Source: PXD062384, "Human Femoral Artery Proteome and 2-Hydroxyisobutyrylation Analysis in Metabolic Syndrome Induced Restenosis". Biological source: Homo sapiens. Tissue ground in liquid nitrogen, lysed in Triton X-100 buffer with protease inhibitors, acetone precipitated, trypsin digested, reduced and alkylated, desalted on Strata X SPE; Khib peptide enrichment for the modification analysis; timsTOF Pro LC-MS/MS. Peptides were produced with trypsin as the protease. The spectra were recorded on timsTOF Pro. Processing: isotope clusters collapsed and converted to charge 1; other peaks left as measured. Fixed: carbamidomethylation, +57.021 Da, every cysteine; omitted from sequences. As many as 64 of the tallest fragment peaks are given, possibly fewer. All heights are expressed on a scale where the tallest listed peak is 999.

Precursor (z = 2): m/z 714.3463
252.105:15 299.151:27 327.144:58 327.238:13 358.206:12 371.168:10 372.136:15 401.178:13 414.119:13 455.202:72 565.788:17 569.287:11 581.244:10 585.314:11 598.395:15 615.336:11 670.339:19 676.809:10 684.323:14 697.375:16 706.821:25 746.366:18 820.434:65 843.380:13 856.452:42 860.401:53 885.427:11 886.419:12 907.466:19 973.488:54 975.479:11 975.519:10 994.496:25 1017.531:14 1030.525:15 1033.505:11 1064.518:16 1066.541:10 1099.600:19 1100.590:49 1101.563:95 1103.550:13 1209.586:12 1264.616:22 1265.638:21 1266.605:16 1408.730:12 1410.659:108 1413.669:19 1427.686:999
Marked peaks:
746.366	y(5)
860.401	y(6) +N
973.488	y(7) +I
1101.563	y(8) +Q
1264.616	y(9) +Y
327.144	b(2) +(+26.02)-HY
455.202	b(3) +Q
843.380	y(6)-NH3
299.151	a(2)
1427.686	prec
Possible sequences:
- (+26.02)-HYQINQQWER 0.85
- other 0.15
PTMs: an acetaldehyde adduct on the N-terminus
Precursor mass error: +2.7 ppm
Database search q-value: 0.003
Order taken from the database: Q6-R10